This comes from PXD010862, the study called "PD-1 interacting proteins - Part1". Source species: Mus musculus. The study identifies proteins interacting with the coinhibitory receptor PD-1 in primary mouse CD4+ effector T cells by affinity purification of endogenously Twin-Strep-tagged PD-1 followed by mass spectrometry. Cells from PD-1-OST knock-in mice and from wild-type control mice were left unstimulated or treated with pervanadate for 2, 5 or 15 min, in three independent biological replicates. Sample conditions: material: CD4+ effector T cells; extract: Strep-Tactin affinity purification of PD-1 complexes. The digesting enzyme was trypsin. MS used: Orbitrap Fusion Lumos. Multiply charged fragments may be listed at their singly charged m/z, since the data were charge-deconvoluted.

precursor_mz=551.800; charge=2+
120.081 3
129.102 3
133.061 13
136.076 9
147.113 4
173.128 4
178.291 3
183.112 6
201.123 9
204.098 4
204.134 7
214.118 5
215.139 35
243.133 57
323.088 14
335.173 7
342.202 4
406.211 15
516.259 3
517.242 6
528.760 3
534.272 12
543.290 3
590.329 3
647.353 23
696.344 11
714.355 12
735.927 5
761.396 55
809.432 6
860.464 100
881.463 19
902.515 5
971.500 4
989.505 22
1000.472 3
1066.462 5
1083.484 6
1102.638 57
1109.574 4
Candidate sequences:
1. LEVNLQAM[+57.0215]K - 0.75
Precursor neutral mass: 1101.585 Da
Annotated peaks:
- y1-18, 129.102
- y1, 147.113
- internal VN, 214.118
- a2, 215.139
- b2, 243.133
- y2, 335.173
- b3, 342.202
- y3, 406.211
- y4-18, 516.259
- y4-17, 517.242
- y4, 534.272
- p-17(2+), 543.290
- y5, 647.353
- y6, 761.396
- y7, 860.464
- y8-18, 971.500
- y8, 989.505